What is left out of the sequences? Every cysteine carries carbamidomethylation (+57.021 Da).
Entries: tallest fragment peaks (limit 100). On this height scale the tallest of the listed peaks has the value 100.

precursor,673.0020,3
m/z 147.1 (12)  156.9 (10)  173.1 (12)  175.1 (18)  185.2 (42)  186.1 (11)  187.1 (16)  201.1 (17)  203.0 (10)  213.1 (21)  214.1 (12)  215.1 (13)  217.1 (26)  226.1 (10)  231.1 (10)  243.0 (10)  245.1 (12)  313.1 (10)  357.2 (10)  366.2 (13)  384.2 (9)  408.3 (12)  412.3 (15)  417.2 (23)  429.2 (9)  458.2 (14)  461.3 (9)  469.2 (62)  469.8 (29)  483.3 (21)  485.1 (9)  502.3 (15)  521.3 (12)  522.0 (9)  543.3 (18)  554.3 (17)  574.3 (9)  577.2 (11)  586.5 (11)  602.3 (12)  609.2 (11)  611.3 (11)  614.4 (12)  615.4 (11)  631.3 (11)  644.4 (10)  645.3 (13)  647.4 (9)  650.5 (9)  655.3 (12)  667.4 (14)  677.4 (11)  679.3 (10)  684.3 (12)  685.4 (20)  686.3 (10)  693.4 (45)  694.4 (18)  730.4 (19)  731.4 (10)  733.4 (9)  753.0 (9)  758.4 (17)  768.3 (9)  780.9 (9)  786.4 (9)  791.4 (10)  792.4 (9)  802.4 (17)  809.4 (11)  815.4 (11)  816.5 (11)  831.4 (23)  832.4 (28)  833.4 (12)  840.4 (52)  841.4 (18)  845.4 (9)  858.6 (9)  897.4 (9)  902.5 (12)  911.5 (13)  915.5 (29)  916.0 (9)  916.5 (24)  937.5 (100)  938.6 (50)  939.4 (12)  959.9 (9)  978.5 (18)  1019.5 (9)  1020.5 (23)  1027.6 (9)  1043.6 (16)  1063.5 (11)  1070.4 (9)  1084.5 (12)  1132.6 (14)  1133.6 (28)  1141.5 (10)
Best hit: APTNVAMFTFPFGDLFNK, 0.99
PTMs: none | Formula: C96H137N21O25S | Precursor mass error: +1.3 ppm | Backbone bonds with an ion: 12 of 17 | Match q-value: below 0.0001 | Protein's organism: Nitrosopumilus maritimus
Fragment annotation:
147.1 → y1
366.2 → b4-H2O
384.2 → b4
408.3 → y3
469.2 → y8^2
483.3 → b5
521.3 → y4
554.3 → b6
685.4 → b7
686.3 → b7 isotope
693.4 → y6
694.4 → y6 isotope
815.4 → b8-NH3
832.4 → b8
833.4 → b8 isotope
840.4 → y7
841.4 → y7 isotope
937.5 → y8
938.6 → y8 isotope
1084.5 → y9

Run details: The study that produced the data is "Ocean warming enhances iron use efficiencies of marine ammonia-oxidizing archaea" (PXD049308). Species: Nitrosopumilus maritimus SCM1. Conditions of this sample: strain: SCM1; material: whole cells; medium: trace metal clean medium with 1 mM ammonia. Cleaved with trypsin. Data acquired on Orbitrap Fusion. Expect fragment mass errors of up to 0.5 m/z.